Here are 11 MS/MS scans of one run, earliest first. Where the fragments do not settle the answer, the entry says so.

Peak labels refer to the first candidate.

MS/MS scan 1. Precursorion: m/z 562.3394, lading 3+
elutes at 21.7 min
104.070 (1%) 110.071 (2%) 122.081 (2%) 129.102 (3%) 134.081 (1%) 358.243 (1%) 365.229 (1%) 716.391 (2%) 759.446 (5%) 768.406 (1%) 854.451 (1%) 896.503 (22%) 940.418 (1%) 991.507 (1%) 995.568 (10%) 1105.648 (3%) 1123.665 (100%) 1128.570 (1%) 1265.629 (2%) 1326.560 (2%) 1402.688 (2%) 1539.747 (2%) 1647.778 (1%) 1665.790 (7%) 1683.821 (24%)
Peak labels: nothing assigned
Suggested sequence: no peptide assigned

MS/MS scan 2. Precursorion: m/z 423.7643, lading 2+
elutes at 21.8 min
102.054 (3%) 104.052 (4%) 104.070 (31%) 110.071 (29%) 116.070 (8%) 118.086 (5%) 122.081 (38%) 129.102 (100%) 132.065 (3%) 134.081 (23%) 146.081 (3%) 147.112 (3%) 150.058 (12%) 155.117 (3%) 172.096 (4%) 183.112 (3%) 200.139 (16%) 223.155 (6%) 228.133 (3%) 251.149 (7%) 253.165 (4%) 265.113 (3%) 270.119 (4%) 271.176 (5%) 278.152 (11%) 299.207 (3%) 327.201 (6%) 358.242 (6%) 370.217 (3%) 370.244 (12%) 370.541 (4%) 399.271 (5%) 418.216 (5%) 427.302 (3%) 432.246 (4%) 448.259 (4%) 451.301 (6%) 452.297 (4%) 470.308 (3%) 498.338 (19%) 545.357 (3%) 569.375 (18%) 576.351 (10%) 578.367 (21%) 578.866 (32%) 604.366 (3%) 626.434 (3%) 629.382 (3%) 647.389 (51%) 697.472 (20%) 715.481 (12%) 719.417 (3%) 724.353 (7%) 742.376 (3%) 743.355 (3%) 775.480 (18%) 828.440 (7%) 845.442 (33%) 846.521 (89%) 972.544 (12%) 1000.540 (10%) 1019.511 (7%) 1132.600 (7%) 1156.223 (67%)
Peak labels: y1 +M 150.06, y2 +K 278.15, y4 +AV 448.26, y5 +K 576.35, y6 +A 647.39, y7 +K 775.48, b2 +AK 200.14, b3 +A 271.18, b4 +K 399.27, b5 +A 470.31, b6 +V 569.38, b7 +K 697.47, b2-NH3 183.11, b3-H2O 253.17, b5-H2O 452.30, prec 846.52, internal-KAV 299.21, internal-AKAV 370.24, internal-KAVK 427.30, immonium M 104.05
Suggested sequence: AKAKAVKM (confident, 99%)
Taxon: Bos taurus | Stretches of unproven order: none

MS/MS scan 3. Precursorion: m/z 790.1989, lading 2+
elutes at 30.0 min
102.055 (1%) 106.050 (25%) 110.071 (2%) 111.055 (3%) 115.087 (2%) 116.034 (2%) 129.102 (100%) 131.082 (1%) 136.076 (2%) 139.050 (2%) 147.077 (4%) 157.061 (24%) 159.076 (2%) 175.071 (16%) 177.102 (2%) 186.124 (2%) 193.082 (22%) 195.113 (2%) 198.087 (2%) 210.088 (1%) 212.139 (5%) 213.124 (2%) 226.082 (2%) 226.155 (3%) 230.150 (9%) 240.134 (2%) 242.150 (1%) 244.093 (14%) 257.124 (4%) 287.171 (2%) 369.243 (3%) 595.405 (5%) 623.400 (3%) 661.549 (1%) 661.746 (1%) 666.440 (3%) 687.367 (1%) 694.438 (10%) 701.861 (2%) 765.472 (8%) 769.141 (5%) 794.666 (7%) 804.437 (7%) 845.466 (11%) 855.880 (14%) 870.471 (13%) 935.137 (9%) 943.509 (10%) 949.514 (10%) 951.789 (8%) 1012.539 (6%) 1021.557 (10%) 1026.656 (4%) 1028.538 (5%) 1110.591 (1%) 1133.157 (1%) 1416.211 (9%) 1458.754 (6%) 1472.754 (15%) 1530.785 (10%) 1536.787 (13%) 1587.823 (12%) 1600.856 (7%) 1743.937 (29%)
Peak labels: nothing assigned
Suggested sequence: unknown

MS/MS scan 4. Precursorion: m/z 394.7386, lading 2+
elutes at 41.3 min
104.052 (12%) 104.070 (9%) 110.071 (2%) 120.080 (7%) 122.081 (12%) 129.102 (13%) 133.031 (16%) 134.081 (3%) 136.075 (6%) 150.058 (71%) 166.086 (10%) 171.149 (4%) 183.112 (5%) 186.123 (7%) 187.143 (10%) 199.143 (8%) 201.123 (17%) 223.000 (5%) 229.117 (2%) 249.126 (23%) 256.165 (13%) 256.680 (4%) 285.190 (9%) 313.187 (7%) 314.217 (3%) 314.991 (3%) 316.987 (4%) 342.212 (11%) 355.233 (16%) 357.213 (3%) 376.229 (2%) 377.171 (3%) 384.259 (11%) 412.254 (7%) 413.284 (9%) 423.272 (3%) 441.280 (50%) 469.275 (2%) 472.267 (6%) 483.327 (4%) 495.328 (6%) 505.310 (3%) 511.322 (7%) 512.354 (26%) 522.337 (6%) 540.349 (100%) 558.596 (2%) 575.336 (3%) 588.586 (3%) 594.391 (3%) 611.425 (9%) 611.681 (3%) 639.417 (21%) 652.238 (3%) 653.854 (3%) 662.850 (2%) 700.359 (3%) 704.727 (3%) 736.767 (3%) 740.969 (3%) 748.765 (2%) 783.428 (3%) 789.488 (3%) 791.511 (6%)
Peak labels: y1 +M 150.06, y2 +V 249.13, b2 +GK 186.12, b4 +GV 342.21, b5 +V 441.28, b6 +V 540.35, b7 +V 639.42, b5-H2O 423.27, b6-H2O 522.34, a4 314.22, a5 413.28, a6 512.35, a7 611.43, internal-VV-CO 171.15, internal-VV 199.14, internal-GVV 256.17, internal-KGV 285.19, internal-GVVV 355.23, internal-KGVV 384.26, immonium M 104.05
Suggested sequence: GKGVVVVM (probable, 90%)
Taxon: Bos taurus | Stretches of unproven order: G1-K2, G3-V4

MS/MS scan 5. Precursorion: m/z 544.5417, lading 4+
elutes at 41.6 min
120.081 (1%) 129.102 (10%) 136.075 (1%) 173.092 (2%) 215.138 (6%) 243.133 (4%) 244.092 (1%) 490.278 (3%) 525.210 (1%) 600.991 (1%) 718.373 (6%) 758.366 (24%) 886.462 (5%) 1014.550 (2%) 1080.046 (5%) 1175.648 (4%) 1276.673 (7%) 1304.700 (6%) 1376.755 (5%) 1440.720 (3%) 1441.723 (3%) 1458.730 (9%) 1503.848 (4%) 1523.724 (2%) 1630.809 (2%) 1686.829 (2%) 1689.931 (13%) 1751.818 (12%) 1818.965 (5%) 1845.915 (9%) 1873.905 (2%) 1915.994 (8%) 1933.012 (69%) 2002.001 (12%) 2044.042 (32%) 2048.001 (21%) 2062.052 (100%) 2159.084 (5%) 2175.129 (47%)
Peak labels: y7 718.37, y16 1689.93, y17 +E 1818.97, y18 +N 1933.01, y19 +E 2062.05, b2 +IE 243.13, y18-NH3 1915.99, y19-H2O 2044.04, b13-NH3 1440.72, a2 215.14, prec 2175.13, internal-EN 244.09, immonium F 120.08, b13-NH3 13C 1441.72
Suggested sequence: IENEVFLSVPCILNARGLTS (likely, 80%); or LENFNIKNVVRMLVNENE (unlikely, 5%)
The evidence is split between these peptides.
Further peaks fit a co-eluting peptide: KPAKPMSQMRMATPMLMRA, charge 4, m/z 544.78; its peaks: y4 490.28, b13 1458.73, y13 1523.72, b15 1686.83, y15 1751.82, y18 2048.00

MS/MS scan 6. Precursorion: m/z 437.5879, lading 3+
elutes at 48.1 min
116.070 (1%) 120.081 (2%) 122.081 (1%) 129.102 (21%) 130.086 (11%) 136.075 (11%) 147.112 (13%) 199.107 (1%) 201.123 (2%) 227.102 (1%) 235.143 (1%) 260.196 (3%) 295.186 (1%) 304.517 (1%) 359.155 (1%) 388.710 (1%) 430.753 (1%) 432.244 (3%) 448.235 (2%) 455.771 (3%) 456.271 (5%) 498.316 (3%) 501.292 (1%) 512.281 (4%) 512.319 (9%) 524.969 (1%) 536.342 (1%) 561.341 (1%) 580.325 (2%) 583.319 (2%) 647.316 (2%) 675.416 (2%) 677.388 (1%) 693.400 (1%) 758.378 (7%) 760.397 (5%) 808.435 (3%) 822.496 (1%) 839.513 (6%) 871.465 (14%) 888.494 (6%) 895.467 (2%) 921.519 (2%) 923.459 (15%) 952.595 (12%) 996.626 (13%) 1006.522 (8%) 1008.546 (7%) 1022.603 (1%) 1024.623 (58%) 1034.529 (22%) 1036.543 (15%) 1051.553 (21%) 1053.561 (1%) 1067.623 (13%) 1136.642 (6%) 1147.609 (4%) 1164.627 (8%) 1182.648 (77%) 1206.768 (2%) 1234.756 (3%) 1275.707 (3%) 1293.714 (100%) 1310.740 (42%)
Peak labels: y1 +K 147.11, y2 +I 260.20, y4 +IY 536.34, y6 +FR 839.51, y7 +I 952.60, y8 +D 1067.62, y9 +D 1182.65, b3 +KDD 359.16, b7 888.49, b8 +Y 1051.55, b9 +I 1164.63, y1-H2O 129.10, y1-NH3 130.09, y5-NH3 675.42, y9-NH3(2+) 583.32, b2-NH3 227.10, b6-NH3 758.38, b7-NH3 871.47, b8-NH3 1034.53, b9-NH3 1147.61, a9 1136.64, prec 1310.74, internal-FRIY 580.33, immonium F 120.08, immonium Y 136.08
Suggested sequence: KDDIFRIYIK (confident, 99%)
Taxon: Bos taurus | Stretches of unproven order: F5-R6

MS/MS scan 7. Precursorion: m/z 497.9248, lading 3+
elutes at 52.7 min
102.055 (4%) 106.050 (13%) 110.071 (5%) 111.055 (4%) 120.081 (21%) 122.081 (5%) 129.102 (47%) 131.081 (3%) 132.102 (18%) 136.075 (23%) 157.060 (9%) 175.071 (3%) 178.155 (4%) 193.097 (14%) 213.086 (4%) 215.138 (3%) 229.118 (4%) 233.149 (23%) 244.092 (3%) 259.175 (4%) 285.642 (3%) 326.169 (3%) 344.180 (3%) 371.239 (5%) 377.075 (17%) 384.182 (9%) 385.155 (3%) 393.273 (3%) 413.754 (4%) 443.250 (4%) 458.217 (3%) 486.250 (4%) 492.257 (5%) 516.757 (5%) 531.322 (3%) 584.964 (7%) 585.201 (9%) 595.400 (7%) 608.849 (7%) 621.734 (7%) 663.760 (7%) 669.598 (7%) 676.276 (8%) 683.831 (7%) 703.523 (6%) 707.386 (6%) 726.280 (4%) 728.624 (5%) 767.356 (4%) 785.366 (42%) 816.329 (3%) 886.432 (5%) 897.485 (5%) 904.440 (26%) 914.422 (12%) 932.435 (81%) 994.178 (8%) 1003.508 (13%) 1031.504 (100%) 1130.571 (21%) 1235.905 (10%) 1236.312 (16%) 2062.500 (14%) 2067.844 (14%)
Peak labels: y1 +L 132.10, y2 +T 233.15, b4(2+) 285.64, b6 +NT 785.37, b7 +F 932.44, b8 +V 1031.50, b9 +V 1130.57, y2-H2O 215.14, y3-H2O 344.18, y4-H2O 443.25, b6-H2O 767.36, b6-H2O(2+) 384.18, b7-H2O 914.42, a7 904.44, a8 1003.51, internal-VE 229.12, internal-EN 244.09, immonium E 102.06, immonium H 110.07, immonium F 120.08
Suggested sequence: RHFENTFVVETL (confident, 99%)
Taxon: Bos taurus | Stretches of unproven order: R1-E4, N5-T6

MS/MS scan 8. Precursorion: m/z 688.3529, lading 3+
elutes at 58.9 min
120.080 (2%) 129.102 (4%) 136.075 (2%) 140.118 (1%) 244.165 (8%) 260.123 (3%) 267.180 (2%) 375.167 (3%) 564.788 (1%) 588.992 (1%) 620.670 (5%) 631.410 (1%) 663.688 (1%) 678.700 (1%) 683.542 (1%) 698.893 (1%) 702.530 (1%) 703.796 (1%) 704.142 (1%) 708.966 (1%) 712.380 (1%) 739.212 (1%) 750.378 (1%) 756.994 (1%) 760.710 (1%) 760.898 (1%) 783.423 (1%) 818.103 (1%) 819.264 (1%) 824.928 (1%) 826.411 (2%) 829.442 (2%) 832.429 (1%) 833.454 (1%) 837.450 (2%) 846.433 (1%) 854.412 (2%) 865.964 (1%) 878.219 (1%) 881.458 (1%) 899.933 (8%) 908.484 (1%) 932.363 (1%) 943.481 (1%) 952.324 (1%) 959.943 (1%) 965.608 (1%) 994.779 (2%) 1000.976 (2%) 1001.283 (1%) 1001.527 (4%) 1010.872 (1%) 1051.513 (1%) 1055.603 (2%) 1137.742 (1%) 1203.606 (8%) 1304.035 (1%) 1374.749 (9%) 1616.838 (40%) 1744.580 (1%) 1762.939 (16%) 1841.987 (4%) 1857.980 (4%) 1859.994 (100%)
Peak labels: nothing assigned
Suggested sequence: no peptide assigned

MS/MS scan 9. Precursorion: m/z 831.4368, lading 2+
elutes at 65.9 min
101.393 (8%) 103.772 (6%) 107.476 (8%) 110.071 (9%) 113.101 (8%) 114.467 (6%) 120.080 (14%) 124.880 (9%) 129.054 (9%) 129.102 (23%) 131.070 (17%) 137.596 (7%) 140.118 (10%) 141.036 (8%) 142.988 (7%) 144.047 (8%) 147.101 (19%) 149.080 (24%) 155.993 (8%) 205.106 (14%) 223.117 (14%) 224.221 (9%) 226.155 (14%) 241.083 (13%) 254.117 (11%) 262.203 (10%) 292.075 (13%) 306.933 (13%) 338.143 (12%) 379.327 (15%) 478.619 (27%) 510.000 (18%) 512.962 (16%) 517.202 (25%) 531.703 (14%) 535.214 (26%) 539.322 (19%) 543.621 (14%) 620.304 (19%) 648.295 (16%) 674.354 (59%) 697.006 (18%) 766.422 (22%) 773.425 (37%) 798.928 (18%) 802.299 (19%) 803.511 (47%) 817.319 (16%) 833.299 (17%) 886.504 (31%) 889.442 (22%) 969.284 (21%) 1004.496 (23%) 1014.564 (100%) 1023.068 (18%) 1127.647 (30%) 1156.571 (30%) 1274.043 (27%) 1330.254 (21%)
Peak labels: y6 674.35, y7 +V 773.43, y8 +L 886.50, y9 +Q 1014.56, y10 +I 1127.65, b6 535.21, b7 +I 648.30, b9 +QL 889.44, b6-H2O 517.20, a7 620.30, immonium F 120.08
Suggested sequence: SGFDGAIQLVSLNGRQ (probable, 90%)
Taxon: Bos taurus | Stretches of unproven order: S1-A6, S11-Q16

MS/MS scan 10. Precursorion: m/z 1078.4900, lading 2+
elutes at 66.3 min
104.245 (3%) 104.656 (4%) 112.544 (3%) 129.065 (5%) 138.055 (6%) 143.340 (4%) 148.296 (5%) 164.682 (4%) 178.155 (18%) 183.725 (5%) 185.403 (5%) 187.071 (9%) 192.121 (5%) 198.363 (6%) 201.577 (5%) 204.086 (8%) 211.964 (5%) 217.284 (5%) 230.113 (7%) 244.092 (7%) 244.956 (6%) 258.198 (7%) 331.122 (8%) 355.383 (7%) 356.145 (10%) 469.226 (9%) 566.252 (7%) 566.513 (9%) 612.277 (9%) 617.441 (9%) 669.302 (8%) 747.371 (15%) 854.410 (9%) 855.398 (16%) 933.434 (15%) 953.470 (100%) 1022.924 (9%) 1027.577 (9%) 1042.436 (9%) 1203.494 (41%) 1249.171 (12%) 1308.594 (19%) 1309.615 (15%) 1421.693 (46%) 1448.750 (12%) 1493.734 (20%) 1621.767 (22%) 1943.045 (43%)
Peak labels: y12 1203.49, b5 612.28, b8 +VLE 953.47, b11 +PEE 1308.59, b12 +L 1421.69, b14 +AE 1621.77, y4-H2O 331.12, internal-DAG 244.09, internal-EPE 356.15, internal-LEPE 469.23, internal-PEELAE 669.30
Suggested sequence: VPHYDVLEPEELAEDAGEGS (probable, 90%)
Taxon: Bos taurus | Stretches of unproven order: V1-D5, V6-E8, P9-E11, A13-E14, D15-S20

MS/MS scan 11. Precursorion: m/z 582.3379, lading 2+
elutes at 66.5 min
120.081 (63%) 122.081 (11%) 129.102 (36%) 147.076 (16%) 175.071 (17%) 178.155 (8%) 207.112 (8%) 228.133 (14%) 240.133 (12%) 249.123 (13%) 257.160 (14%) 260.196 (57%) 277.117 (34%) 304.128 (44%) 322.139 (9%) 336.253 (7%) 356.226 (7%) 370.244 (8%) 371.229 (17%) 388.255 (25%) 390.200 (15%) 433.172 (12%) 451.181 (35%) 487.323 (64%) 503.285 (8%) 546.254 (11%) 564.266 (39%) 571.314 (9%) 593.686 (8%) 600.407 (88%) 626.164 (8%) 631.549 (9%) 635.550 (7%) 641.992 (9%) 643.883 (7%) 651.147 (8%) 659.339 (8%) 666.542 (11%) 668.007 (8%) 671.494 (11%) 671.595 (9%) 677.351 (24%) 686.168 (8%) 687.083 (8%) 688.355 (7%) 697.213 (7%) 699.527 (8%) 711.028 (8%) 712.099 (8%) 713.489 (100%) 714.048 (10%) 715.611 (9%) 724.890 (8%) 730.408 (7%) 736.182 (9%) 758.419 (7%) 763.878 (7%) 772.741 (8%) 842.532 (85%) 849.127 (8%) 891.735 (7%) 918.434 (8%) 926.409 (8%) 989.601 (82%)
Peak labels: y2 +KL 260.20, y3 +Q 388.26, y4 +V 487.32, y5 +I 600.41, y6 +L 713.49, y7 +E 842.53, y8 +F 989.60, b2 +SS 175.07, b3 +F 322.14, b4 +E 451.18, b5 +L 564.27, b6 +I 677.35, y3-H2O 370.24, y3-NH3 371.23, b3-H2O 304.13, b4-H2O 433.17, b5-H2O 546.25, b6-H2O 659.34, a2 147.08, internal-VQ 228.13, internal-FE-CO 249.12, internal-QK 257.16, internal-FE 277.12, internal-VQK 356.23, internal-FEL 390.20, internal-FELI 503.29, immonium F 120.08
Suggested sequence: SSFELIVQKL (confident, 98%)
Taxon: Bos taurus | Stretches of unproven order: K9-L10

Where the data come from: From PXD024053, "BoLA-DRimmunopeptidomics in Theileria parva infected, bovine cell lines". The sample under study is from Bos taurus. Protease treatment was omitted before the peptides were measured.